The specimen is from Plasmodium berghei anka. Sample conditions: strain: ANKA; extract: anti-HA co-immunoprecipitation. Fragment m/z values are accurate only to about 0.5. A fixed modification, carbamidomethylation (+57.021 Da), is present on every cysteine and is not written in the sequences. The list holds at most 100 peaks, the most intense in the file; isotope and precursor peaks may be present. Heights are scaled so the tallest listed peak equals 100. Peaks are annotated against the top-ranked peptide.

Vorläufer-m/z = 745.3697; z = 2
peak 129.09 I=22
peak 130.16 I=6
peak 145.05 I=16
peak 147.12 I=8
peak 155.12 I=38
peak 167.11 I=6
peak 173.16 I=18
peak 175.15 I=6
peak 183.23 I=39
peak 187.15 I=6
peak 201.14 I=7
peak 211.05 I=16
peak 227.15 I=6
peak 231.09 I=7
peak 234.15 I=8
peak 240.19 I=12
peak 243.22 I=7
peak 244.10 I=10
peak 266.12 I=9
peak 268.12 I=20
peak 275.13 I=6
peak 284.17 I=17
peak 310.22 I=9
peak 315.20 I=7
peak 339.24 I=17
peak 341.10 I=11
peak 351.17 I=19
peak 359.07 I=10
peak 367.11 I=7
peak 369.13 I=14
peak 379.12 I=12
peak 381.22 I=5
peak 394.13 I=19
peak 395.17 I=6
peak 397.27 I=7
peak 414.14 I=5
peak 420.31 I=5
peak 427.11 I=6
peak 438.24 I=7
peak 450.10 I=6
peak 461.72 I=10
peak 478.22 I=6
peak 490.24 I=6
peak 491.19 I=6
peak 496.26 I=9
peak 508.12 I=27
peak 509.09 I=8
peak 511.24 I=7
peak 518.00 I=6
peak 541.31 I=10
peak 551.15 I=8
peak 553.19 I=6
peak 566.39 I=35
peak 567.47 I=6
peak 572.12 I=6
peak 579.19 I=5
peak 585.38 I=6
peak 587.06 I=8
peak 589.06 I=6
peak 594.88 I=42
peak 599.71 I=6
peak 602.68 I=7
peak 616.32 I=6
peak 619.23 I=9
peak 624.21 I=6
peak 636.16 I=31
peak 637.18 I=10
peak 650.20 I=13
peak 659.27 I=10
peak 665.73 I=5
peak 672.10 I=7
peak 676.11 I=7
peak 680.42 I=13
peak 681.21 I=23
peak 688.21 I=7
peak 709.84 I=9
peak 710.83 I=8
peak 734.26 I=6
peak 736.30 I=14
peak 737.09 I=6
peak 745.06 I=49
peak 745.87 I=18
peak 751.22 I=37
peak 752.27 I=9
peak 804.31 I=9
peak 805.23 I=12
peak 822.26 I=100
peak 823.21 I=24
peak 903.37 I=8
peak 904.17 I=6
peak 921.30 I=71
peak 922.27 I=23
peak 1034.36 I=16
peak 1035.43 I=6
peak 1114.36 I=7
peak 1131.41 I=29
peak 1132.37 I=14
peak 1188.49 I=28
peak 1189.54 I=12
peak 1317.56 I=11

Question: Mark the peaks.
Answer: 147.12 [y1 +K], 234.15 [y2 +S], 394.13 [y3 +C], 508.12 [y4 +N], 636.16 [y5 +K], 751.22 [y6 +D], 822.26 [y7 +A], 921.30 [y8 +V], 1034.36 [y9 +I], 1131.41 [y10 +P], 566.39 [y10²⁺], 1188.49 [y11 +G], 594.88 [y11²⁺], 1317.56 [y12 +E], 659.27 [y12²⁺], 709.84 [y13²⁺ +T], 359.07 [b4], 129.09 [y1-H2O], 619.23 [y5-NH3], 734.26 [y6-NH3], 804.31 [y7-H2O], 805.23 [y7-NH3], 903.37 [y8-H2O], 1114.36 [y10-NH3], 155.12 [b2-H2O], 341.10 [b4-H2O], 438.24 [b5-H2O], 551.15 [b6-H2O], 650.20 [b7-H2O], 145.05 [a2], 736.30 [precursor-H2O²⁺], 395.17 [y3 isotope], 509.09 [y4 isotope], 637.18 [y5 isotope], 752.27 [y6 isotope], 823.21 [y7 isotope], 922.27 [y8 isotope], 1035.43 [y9 isotope], 1132.37 [y10 isotope], 1189.54 [y11 isotope]

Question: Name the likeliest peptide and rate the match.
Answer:
1. ATEGPIVADKNCSK - very high, 99%

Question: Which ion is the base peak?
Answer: That peak, m/z 822.26, is y7: the last 7 residues (ADKNCSK), charge 1+.